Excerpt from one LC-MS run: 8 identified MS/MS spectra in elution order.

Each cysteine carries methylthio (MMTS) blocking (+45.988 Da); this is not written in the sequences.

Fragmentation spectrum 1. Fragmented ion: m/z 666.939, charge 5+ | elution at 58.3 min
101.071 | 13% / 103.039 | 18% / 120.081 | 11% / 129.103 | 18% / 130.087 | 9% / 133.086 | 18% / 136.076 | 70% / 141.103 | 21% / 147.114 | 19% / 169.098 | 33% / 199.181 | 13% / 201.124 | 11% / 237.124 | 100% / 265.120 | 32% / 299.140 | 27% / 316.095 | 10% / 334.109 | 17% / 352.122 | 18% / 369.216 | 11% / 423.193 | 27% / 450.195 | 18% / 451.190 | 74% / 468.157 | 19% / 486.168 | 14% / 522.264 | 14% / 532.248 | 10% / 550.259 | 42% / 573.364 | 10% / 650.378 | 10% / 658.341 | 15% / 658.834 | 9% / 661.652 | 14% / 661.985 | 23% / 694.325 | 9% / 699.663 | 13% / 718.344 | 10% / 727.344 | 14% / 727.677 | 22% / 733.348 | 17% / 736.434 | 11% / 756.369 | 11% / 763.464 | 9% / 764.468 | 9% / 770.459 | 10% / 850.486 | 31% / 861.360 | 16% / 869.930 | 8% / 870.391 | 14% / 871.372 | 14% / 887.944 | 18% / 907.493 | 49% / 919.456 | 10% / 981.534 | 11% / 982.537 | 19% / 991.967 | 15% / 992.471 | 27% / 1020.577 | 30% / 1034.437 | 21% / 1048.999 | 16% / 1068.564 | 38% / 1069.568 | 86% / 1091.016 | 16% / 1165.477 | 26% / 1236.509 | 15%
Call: YYQSKPLIEHHDINEDNTLLGNYEALIK
Conf.: 90%
Also possible: none
Stretches of unproven order: Y1-D12, I13-N14, E15-D16, G21-N22, E24-I27
Peak annotations: Y immonium 136.08 | y8 907.49 | y9 1020.58 | a2 299.14 | b16²⁺ 13C 992.47 | b16³⁺ 13C 661.99 | y1 147.11 | y1-H2O 129.10 | b18³⁺ 733.35 | b17²⁺ 1049.00 | b18-NH3²⁺ 1091.02 | b16²⁺ 991.97 | b16³⁺ 661.65 | Q immonium 101.07 | b17³⁺ 699.66 | b12²⁺ 756.37 | y6 736.43 | y5 573.36 | y1-NH3 130.09 | b14²⁺ 869.93

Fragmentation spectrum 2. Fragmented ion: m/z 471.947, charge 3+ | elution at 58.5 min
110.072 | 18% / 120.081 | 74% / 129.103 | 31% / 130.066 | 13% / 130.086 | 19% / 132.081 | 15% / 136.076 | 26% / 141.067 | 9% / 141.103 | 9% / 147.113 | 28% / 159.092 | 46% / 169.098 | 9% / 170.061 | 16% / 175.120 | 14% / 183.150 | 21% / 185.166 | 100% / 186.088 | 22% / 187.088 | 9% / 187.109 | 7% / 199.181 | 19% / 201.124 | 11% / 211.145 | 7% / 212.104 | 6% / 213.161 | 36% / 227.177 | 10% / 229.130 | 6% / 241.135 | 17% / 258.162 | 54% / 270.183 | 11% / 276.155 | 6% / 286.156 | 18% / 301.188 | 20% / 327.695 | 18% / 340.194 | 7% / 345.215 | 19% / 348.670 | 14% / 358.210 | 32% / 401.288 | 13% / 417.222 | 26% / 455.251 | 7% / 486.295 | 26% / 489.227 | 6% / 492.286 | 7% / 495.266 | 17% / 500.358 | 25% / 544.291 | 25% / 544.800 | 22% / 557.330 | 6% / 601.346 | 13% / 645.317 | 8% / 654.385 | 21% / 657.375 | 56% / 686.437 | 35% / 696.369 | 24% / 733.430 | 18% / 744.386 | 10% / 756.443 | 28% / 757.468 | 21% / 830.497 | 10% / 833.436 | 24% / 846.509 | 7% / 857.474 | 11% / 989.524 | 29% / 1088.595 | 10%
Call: VLIVGVHGFFPTK
Conf.: 99%
Also possible: none
Stretches of unproven order: V1-L2, G5-V6, G8-F9, P11-T12
Peak annotations: a2 185.17 | F immonium 120.08 | b2 213.16 | y1-H2O 129.10 | y9 989.52 | y1 147.11 | y7²⁺ 417.22 | y6 696.37 | y7 833.44 | y10²⁺ 544.80 | b8-H2O 757.47 | y1-NH3 130.09 | y3 345.22 | H immonium 110.07 | y9²⁺ 495.27 | y11²⁺ 601.35 | internal IVG 270.18 | y10 1088.60 | y4 492.29 | internal HGFF 489.23
Apparently also in the isolation window: WVIWGPGK [z=2] - b2 286.16 | y3 301.19 | y4 358.21 | y5 544.29 | y6 657.38 | y7 756.44

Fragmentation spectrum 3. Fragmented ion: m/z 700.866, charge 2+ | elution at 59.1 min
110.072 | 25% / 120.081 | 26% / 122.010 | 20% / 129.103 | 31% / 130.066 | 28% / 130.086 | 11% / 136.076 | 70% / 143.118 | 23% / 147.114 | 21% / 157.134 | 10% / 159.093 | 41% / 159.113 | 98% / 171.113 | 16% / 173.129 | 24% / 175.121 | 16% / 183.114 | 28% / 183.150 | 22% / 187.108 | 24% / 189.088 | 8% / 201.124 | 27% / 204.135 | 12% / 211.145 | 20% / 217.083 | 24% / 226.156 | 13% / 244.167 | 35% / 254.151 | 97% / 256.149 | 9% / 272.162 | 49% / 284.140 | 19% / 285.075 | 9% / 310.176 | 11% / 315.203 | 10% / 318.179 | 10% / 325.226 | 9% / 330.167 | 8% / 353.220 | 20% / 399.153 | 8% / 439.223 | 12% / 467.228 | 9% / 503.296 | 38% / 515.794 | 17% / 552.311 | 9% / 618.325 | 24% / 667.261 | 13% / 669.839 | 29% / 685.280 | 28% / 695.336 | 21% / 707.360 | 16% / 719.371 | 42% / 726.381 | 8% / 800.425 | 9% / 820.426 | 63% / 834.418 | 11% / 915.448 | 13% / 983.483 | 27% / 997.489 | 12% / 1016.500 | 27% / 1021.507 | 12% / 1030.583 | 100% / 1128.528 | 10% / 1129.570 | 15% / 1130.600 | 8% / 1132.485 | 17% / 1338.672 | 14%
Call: LSALTDTFIEYK
Conf.: 99%
Also possible: none
Stretches of unproven order: L1-S2, T7-F8
Peak annotations: b3-H2O 254.15 | Y immonium 136.08 | b3 272.16 | a3 244.17 | y1-H2O 129.10 | b2-H2O 183.11 | y8 1016.50 | b2 201.12 | F immonium 120.08 | a2 173.13 | y1 147.11 | y9 1129.57 | y7 915.45 | y3 439.22 | y2 310.18 | y1-NH3 130.09 | y6 800.43 | y4 552.31 | internal LTD 330.17

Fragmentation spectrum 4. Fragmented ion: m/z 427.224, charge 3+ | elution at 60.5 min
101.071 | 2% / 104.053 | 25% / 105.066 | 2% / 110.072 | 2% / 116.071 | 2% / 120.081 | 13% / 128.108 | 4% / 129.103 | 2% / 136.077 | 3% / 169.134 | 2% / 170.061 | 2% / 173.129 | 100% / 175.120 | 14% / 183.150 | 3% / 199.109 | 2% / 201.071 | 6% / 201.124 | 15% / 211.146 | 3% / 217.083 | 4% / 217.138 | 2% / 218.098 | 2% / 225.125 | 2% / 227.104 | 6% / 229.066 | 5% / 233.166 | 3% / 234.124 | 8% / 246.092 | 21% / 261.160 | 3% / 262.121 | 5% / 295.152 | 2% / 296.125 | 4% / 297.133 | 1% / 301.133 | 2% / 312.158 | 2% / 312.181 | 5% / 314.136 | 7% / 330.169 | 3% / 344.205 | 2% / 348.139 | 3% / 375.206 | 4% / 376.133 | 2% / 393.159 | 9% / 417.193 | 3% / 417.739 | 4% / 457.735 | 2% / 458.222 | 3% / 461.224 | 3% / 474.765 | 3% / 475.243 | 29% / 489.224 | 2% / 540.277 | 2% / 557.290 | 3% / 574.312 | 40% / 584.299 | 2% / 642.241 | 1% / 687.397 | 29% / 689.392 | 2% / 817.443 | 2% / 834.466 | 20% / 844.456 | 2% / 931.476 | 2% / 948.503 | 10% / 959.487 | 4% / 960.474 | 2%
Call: SIMNFLVYHR
Conf.: 99%
Also possible: none
Stretches of unproven order: S1-I2
Peak annotations: a2 173.13 | y4 574.31 | y5 687.40 | y3 475.24 | M immonium 104.05 | internal MN 246.09 | y6 834.47 | b2 201.12 | y1 175.12 | F immonium 120.08 | y7 948.50 | internal MNF 393.16 | internal NF-CO 234.12 | internal NF 262.12 | y2 312.18 | y6²⁺ 417.74 | internal NFL 375.21 | internal FL-CO 233.17 | Y immonium 136.08 | y7²⁺ 474.77 | y3-NH3 458.22 | internal FL 261.16 | y4-NH3 557.29 | internal MN-CO 218.10 | y7-NH3 931.48 | y2-NH3 295.15 | y5²⁺ 344.21 | y6-NH3 817.44 | y8²⁺ 540.28 | H immonium 110.07 | internal YH 301.13

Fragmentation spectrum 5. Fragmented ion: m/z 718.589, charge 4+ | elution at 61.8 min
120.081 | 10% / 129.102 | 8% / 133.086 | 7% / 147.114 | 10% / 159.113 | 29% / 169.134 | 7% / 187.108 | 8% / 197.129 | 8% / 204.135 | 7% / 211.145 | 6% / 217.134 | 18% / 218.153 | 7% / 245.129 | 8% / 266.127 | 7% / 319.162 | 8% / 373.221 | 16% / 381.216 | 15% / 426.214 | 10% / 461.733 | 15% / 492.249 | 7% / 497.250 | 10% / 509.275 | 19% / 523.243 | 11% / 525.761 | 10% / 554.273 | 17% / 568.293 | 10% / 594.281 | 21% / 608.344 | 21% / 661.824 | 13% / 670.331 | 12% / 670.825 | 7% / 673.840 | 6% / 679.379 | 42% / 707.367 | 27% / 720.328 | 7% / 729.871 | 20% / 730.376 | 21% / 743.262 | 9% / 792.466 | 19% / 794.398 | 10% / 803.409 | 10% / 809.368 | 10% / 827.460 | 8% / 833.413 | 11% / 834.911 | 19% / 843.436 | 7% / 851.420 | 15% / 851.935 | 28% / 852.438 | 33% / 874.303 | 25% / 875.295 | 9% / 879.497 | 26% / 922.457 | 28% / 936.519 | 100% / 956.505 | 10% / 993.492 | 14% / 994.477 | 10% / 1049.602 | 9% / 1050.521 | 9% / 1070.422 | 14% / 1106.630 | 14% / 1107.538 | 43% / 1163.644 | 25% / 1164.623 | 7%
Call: ICHDNNMPVVPFSGGTSLEGHFLPTR
Conf.: 90%
Also possible: none
Stretches of unproven order: I1-N6, P8-V9, S13-L18, G20-L23, P24-R26
Peak annotations: y16²⁺ 13C 852.44 | y16²⁺ 851.94 | b7 874.30 | y14²⁺ 13C 730.38 | y14²⁺ 729.87 | y3 373.22 | b9 1070.42 | y16³⁺ 568.29 | y15²⁺ 803.41 | y8 956.51 | F immonium 120.08 | y15-H2O²⁺ 794.40 | b6 743.26 | y7 827.46
Apparently also in the isolation window: AGHWAAISGAAGGLGSLAVQYAK [z=3] - y1 147.11 | b3 266.13 | y3 381.22 | y4 509.28 | b5 523.24 | b6 594.28 | y5 608.34 | y6 679.38 | b7 707.37 | y7 792.47 | b9 851.42 | y8 879.50 | b10 922.46 | y9 936.52 | b11 993.49 | y10 1049.60 | b12 1050.52 | y11 1106.63 | b13 1107.54 | y12 1163.64

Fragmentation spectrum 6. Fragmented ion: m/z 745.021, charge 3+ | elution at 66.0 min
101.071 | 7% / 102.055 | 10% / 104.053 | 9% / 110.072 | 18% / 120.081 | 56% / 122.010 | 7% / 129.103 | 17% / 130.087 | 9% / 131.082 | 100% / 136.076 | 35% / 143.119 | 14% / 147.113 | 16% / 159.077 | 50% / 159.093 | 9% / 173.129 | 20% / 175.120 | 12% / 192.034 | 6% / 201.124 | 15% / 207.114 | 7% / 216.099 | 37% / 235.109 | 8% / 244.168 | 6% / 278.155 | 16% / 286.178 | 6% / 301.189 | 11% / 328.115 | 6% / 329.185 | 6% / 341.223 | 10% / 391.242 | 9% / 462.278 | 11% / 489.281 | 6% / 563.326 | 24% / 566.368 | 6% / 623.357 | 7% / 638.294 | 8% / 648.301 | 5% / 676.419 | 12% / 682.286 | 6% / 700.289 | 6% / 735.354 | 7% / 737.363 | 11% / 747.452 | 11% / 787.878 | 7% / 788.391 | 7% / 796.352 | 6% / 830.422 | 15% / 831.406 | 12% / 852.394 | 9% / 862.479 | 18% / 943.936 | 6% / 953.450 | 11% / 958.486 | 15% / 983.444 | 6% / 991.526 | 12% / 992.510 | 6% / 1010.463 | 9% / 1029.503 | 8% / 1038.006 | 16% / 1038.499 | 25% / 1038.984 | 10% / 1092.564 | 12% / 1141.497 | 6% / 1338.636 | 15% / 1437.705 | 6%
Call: SAGLENSHVDMTEDAITALMK
Conf.: 99%
Also possible: none
Stretches of unproven order: S1-A2, E5-N6
Peak annotations: a2 131.08 | b2 159.08 | b3 216.10 | y19²⁺ 13C 1038.50 | y5 563.33 | y8 862.48 | H immonium 110.07 | y1-H2O 129.10 | y1 147.11 | y2 278.16 | y19²⁺ 1038.01 | y12 1338.64 | y6 676.42 | y15²⁺ 831.41 | y10 1092.56 | y9 991.53 | y7 747.45 | a4 301.19 | y4 462.28 | E immonium 102.06 | M immonium 104.05 | y3 391.24 | b10 1010.46 | y1-NH3 130.09 | y19-NH3²⁺ 1029.50 | y14²⁺ 787.88 | y13 1437.71 | y17-H2O²⁺ 943.94 | b11 1141.50 | b8 796.35 | internal AIT 286.18 | b4 329.19

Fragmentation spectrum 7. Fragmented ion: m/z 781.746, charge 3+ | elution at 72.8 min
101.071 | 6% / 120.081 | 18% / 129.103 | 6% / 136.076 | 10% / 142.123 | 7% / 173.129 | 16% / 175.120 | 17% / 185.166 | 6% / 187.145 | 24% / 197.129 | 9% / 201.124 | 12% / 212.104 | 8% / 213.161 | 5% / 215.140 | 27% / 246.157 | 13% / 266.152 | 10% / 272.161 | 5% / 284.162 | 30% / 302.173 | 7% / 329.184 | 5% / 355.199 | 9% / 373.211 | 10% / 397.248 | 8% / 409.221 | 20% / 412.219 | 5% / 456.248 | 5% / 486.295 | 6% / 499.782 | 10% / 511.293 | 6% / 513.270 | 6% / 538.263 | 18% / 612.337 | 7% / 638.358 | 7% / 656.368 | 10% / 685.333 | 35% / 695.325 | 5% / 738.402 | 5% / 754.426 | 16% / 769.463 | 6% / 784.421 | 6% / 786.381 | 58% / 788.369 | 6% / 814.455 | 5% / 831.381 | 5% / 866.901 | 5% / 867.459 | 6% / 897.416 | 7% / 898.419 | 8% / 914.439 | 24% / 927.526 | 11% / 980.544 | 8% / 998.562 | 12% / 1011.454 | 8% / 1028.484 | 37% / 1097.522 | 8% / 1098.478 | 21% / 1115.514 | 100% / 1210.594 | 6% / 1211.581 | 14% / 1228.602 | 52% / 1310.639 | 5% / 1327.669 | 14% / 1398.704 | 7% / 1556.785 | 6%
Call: ITSIATSLGTAVISNQTFEYAR
Conf.: 99%
Also possible: none
Stretches of unproven order: I1-T2, I4-A5, T6-L8, G9-T10
Peak annotations: y9 1115.51 | y6 786.38 | y10 1228.60 | y8 1028.48 | y5 685.33 | b3-H2O 284.16 | b2 215.14 | a2 187.15 | y7 914.44 | y3 409.22 | y4 538.26 | F immonium 120.08 | y1 175.12 | internal SI-CO 173.13 | y11 1327.67 | y10-NH3 1211.58 | y2 246.16 | internal SI 201.12 | b11-H2O 998.56 | b10-H2O 927.53 | internal TSIA 373.21 | Y immonium 136.08 | b7-H2O 656.37 | b2-H2O 197.13 | b4-H2O 397.25 | y8-NH3 1011.45 | b3 302.17 | y12 1398.70 | y7-NH3 897.42 | internal VI-CO 185.17 | b5 486.30 | Q immonium 101.07 | y14 1556.79 | y10-H2O 1210.59 | y11-NH3 1310.64 | internal GTAV 329.18 | internal SIA 272.16 | internal VI 213.16

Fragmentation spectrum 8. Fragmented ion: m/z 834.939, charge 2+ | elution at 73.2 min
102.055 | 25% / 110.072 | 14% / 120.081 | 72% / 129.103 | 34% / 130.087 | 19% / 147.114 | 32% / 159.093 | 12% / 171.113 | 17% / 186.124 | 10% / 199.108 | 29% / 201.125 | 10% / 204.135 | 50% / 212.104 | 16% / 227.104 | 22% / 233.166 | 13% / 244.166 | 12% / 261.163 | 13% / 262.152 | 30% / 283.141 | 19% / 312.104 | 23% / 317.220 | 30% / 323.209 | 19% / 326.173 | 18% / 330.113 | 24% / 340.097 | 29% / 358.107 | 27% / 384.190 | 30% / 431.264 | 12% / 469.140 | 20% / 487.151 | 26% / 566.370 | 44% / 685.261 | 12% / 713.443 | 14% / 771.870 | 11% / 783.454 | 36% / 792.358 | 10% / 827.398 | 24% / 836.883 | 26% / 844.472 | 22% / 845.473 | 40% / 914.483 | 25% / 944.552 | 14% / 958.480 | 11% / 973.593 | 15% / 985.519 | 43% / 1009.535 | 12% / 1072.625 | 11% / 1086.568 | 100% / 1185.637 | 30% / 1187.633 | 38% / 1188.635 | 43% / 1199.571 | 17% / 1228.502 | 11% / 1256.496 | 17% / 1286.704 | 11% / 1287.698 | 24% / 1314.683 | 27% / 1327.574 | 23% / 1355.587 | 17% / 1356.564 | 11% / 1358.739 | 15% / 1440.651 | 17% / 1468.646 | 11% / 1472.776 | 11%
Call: TPNAVDQVGGWLNGLK
Conf.: 85%
Also possible: none
Stretches of unproven order: T1-P2, N3-A4, V5-V8, G9-L12, G14-L15
Peak annotations: y1-H2O 129.10 | y1 147.11 | b4 384.19 | y3 317.22 | b2 199.11 | y8 844.47 | y1-NH3 130.09 | a2 171.11 | y4 431.26 | W immonium 159.09

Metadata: organism=Saccharomyces cerevisiae. Percoll-gradient purified mitochondria from YPGlyA-grown cells, guanidine lysis, acetone precipitation, tryptic digestion; Evosep One with Orbitrap Exploris 480, DDA positive mode; searches include phosphoadenosine (HKSTY) and phosphorylation variable modifications. Experimental condition: material: mitochondria; method: Orbitrap Exploris 480, DDA positive mode. The peptides result from digestion with trypsin.